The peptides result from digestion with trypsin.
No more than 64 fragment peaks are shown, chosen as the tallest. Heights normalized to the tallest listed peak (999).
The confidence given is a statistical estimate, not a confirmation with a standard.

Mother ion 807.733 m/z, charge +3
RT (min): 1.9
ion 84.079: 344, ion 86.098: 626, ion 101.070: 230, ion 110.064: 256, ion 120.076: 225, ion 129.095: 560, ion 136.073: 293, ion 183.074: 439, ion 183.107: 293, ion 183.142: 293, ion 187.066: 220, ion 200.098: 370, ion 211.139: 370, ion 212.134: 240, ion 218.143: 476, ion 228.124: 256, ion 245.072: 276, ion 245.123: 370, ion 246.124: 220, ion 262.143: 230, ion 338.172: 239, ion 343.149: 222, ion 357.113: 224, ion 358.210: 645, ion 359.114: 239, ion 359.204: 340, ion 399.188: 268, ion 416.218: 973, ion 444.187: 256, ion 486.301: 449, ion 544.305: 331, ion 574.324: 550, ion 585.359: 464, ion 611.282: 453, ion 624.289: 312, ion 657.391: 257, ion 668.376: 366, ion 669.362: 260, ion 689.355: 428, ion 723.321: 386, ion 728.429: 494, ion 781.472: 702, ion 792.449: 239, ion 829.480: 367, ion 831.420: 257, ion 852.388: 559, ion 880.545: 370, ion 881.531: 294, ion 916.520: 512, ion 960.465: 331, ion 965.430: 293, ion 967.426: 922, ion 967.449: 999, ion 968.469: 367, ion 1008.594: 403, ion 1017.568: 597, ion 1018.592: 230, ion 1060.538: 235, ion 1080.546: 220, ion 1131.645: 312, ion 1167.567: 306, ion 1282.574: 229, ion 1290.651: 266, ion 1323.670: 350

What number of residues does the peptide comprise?
Residues: 21.

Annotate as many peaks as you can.
574.324 [y5] | 689.355 [y6 +D] | 967.426 [y8 +DY] | 1080.546 [y9 +I] | 1167.567 [y10 +S] | 1282.574 [y11 +D] | 183.074 [b2 +(-17.03)-QA] | 668.376 [b6] | 781.472 [b7 +L] | 880.545 [b8 +V] | 1008.594 [b9 +Q] | 1323.670 [b12-H2O] | 86.098 [Imm-L/I] | 101.070 [Imm-Q] | 136.073 [Imm-Y]

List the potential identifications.
(-17.03)-QALKPFLVQMDSIDYDENIAK, almost certain

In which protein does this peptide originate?
Aspartokinase (BB413_03075, A0A0B2ESI1, Helicobacter pylori), residues 322 to 342 (not unique: other genes encoding it, 2).